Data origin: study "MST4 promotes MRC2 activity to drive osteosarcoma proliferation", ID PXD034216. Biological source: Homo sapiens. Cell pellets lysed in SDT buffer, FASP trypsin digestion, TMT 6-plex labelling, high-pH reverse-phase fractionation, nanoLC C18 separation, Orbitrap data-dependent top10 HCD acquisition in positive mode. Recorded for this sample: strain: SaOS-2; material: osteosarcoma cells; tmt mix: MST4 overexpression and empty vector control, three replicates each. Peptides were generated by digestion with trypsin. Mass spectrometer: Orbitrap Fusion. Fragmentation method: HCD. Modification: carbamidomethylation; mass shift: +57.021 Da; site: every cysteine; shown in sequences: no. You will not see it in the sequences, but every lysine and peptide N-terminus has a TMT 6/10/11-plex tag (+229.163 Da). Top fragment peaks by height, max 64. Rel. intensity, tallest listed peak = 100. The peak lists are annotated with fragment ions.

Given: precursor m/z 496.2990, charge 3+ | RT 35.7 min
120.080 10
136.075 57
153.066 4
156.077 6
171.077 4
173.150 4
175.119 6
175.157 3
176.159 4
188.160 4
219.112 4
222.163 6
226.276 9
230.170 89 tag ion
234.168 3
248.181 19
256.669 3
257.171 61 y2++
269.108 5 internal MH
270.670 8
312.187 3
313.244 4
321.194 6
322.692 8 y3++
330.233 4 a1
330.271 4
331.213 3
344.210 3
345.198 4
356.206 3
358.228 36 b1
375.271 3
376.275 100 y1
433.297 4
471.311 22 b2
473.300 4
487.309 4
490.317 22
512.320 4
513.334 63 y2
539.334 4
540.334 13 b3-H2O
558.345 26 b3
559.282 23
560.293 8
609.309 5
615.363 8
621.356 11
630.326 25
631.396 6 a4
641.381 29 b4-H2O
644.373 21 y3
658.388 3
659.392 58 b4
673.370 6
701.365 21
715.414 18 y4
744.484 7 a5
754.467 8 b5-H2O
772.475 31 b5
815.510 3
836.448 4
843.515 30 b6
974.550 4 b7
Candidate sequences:
1) QISTLAMHK (high)
Formula: C60[13C]8H117N15[15N]2O17S; Monoisotopic mass: 1485.8743 Da; Mass error: +0.6 ppm; Bonds covered: 8 of 8; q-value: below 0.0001; Protein match: Zinc finger protein 143 (ZNF143, P52747); Position in protein: 428-436; Species: Homo sapiens; Residues the ladder does not order: none